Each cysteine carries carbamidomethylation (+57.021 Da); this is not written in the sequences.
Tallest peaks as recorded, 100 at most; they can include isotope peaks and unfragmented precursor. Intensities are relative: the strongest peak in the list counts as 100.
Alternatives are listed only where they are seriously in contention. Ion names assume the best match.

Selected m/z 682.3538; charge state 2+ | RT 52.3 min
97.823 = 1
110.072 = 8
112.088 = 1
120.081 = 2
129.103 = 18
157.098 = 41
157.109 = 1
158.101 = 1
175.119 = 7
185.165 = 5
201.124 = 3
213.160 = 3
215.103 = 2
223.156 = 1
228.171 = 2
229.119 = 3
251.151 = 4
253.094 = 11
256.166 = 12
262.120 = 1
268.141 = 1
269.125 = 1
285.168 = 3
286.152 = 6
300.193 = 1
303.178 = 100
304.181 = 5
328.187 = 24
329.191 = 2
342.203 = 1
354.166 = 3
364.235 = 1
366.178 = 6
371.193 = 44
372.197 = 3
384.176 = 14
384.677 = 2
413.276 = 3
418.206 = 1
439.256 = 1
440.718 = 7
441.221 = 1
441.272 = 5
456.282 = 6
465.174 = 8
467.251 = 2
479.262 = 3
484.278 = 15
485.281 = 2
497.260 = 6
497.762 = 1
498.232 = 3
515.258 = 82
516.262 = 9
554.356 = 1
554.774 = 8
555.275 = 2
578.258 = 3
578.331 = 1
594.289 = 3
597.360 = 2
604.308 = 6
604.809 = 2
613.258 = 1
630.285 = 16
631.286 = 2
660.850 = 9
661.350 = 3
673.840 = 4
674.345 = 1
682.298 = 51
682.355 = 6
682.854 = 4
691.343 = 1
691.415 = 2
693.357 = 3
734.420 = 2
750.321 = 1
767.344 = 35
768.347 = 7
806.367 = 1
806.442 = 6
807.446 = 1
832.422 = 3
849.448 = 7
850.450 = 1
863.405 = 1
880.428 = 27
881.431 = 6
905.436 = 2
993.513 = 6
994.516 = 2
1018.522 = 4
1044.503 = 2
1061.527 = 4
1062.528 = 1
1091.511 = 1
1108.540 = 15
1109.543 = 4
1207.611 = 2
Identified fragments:
  303.178 y2
  515.258 y4
  371.193 b3
  157.098 b1
  767.344 y6
  880.428 y7
  328.187 internal VDI
  129.103 a1
  630.285 y5
  484.278 b4
  1108.540 y9
  384.176 y6²⁺
  256.166 b2
  253.094 internal HD
  516.262 y4+i
  110.072 Imm-H
  554.774 y9²⁺
  465.174 internal HDPD
  440.718 y7²⁺
  175.119 y1
  849.448 b7
  768.347 y6+i
  604.308 y10²⁺
  366.178 internal LHD
  993.513 y8
  682.355 parent²⁺
  456.282 a4
  881.431 y7+i
  286.152 y2-NH3
  497.260 y8²⁺
  304.181 y2+i
  441.272 internal VDIL
  1109.543 y9+i
  673.840 parent-NH3²⁺
  251.151 internal LH
  1061.527 b9
  682.854 parent²⁺+i
  479.262 internal DILH
  201.124 internal DI-CO
  372.197 b3+i
  285.168 y2-H2O
  498.232 y4-NH3
  229.119 internal DI
  597.360 b5
  384.677 y6²⁺+i
  604.809 y10²⁺+i
  994.516 y8+i
  631.286 y5+i
  228.171 a2
  734.420 b6
  485.281 b4+i
  215.103 internal VD
  1207.611 y10
  555.275 y9²⁺+i
  329.191 internal VDI+i
  342.203 internal DIL
  850.450 b7+i
  223.156 internal LH-CO
  613.258 y5-NH3
  750.321 y6-NH3
  497.762 y8²⁺+i
  158.101 b1+i
  1091.511 y9-NH3
  674.345 parent-NH3²⁺+i
  157.109 y1-H2O
  441.221 y7²⁺+i
  418.206 y3
  863.405 y7-NH3
  364.235 internal ILH
  1062.528 b9+i
  112.088 Imm-R-NH3
Candidate sequences:
1) [+43.0058]-LVDILHDPDQR	0.85
PTMs: carbamylation on the N-terminus
Formula: C58H94N18O20
Explained intensity: 84%
Bond coverage: 10 of 10
Protein: Ammonia monooxygenase, subunit B (amoB, A0A0S4KWM9)
Residues: 377-387
Protein's organism: Candidatus Nitrospira
Neutral mass: 1362.693 Da
Order not fixed by the main ion series: none

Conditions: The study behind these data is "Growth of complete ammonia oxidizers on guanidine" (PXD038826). Derived from Candidatus Nitrospira inopinata. Protease: trypsin. Fragmentation was carried out by HCD, with Q Exactive HF as the instrument.